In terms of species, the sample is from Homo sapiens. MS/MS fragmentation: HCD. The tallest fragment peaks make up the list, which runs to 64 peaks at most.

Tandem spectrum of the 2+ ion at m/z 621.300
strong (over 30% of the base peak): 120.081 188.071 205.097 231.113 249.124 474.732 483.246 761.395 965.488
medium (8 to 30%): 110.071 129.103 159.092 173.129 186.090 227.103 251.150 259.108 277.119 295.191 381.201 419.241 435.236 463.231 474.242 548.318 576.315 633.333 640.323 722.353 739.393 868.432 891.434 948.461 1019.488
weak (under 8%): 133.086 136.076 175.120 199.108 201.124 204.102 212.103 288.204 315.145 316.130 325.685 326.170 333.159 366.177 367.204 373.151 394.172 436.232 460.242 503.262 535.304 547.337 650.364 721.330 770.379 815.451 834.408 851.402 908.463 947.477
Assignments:
immonium H 110.07
immonium F 120.08
immonium W 159.09
internal PE-CO 199.11
y(1) 205.10
internal PE 227.10
a(2) 249.12
internal HL 251.15
b(2)-H2O 259.11
b(2) 277.12
y(2)-H2O 315.15
y(2)-NH3 316.13
internal PEV 326.17
y(2) 333.16
internal EVH 366.18
y(3)-NH3 373.15
internal HLGQ 436.23
internal PEVH 463.23
y(8)-H2O++ 474.24
y(8)-NH3++ 474.73
y(8)++ 483.25
y(4) 503.26
internal PEVHL 576.32
internal PEVHLG 633.33
y(5) 640.32
b(6)-H2O 721.33
y(6) 739.39
b(7)-H2O 834.41
y(7)-NH3 851.40
y(7) 868.43
b(8)-H2O 891.43
y(8)-H2O 947.48
y(8)-NH3 948.46
y(8) 965.49
b(9)-H2O 1019.49
Leading candidate: EFPEVHLGQW (99%)
Theoretical neutral mass: 1240.5877 Da
Bonds covered: 7 of 9
Protein: Apolipoprotein M (APOM, O95445)
Residues: 38-47
Protein's organism: Homo sapiens
Neutral mass: 1240.585 Da
Order not fixed by the main ion series: E1-F2, L7-G8